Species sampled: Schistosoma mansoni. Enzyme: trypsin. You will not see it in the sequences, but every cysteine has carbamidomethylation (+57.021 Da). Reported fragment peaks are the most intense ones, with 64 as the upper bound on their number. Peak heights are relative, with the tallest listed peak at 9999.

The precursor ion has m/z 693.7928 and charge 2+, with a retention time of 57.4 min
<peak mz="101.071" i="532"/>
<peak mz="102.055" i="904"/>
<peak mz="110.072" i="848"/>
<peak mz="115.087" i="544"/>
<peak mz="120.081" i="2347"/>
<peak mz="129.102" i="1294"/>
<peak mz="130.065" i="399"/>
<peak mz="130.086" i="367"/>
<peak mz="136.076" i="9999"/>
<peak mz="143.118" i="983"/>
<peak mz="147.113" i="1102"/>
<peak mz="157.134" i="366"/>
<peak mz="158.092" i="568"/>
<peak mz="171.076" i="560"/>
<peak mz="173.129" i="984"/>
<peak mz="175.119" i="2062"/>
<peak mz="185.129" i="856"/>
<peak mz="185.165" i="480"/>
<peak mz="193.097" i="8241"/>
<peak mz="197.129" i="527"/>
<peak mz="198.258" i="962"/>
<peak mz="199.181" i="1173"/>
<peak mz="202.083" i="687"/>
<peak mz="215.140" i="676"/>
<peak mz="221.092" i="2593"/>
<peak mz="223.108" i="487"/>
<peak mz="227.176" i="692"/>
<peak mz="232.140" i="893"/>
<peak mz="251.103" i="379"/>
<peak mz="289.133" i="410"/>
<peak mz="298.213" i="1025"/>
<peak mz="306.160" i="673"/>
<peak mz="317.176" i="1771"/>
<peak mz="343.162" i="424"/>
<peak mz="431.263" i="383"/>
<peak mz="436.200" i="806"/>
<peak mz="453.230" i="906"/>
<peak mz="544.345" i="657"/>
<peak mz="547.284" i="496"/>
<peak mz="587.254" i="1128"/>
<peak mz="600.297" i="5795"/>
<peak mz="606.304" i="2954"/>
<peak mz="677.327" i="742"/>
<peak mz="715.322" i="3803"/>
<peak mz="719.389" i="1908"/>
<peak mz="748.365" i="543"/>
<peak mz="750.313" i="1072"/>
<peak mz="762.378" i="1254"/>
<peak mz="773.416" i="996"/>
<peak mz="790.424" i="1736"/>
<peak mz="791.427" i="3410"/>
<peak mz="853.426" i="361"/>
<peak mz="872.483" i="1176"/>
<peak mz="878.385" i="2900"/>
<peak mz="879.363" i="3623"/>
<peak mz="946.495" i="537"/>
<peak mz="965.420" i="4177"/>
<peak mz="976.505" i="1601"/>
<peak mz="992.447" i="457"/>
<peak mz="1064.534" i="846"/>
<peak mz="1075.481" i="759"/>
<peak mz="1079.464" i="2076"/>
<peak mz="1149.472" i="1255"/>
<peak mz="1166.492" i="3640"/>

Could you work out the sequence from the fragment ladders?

The neutral mass of the precursor (m/z 693.7928, 2+) is 1385.571 Da.

y series read C-terminus first; origin at water plus a proton (19.018):
y1 175.119: +156.101 = R
y2 306.160: +131.041 = M
y3 453.230: +147.070 = F
y4 600.297: +147.067 = F
y5 715.322: +115.025 = D
y6 878.385: +163.063 = Y
y7 965.420: +87.035 = S
y8 1079.464: +114.044 = N
y9 1166.492: +87.028 = S
Interval from the last y ion to the full peptide (MH+): 220.09 = possibly G + Y

Putting the steps together: (220.09 Da)SNSYDFFMR. This is not a full sequence.

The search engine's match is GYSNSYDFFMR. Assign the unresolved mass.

220.09 = GY (calculated 220.085)
Peptide mass: 1385.571 Da (calculated).

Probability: 99%
Labelled peaks:
* 136.076 = immonium Y
* 193.097 = a2
* 600.297 = y4
* 965.420 = y7
* 715.322 = y5
* 1166.492 = y9
* 878.385 = y6
* 221.092 = b2
* 120.081 = immonium F
* 1079.464 = y8
* 175.119 = y1
* 1149.472 = y9-NH3
* 453.230 = y3
* 436.200 = y3-NH3
* 202.083 = int SN
* 306.160 = y2
* 158.092 = y1-NH3
* 223.108 = int YS-CO
* 289.133 = y2-NH3
* 251.103 = int YS
Probably co-isolated: RSDGGNYELTLVNDLGQVK, charge 3, m/z 693.36; its peaks: y1 147.113, y4 431.263, y5 544.345, b6 587.254, b7 750.313, y7 773.416, y8 872.483, b8 879.363, b9 992.447